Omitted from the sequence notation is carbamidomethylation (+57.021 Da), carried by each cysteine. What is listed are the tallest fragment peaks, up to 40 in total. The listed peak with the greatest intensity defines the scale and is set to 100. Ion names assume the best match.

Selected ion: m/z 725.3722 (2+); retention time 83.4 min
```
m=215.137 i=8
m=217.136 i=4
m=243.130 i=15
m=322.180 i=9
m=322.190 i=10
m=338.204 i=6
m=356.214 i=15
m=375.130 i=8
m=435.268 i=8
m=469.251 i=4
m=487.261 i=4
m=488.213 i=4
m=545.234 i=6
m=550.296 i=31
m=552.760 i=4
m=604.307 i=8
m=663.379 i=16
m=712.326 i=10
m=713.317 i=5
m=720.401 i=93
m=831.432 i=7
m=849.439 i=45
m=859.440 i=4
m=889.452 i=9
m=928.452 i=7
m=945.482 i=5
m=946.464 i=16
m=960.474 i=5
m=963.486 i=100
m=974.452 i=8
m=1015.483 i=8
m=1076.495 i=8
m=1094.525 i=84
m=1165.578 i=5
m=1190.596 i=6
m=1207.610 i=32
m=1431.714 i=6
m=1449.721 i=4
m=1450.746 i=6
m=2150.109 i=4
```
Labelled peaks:
322.190  y2+
435.268  y3+
550.296  y4+
663.379  y5+
720.401  y6+
849.439  y7+
963.486  y8+
1094.525  y9+
1207.610  y10+
604.307  y10++
243.130  b2+
356.214  b3+
487.261  b4+
1015.483  b9+
831.432  y7-H2O+
945.482  y8-H2O+
946.464  y8-NH3+
1190.596  y10-NH3+
338.204  b3-H2O+
469.251  b4-H2O+
712.326  b6-H2O+
713.317  b6-NH3+
215.137  a2+
375.130  internal-MNE
488.213  internal-LMNE
Putative peptide: ELLMNEGIDLFR, 99%
Modifications: none | Elemental formula: C64H104N16O20S | Share of listed intensity explained: 86% | Observed mass: 1448.730 Da

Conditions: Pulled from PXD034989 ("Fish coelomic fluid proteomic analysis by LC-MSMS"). Digestion enzyme: trypsin. MS/MS acquired on timsTOF Pro.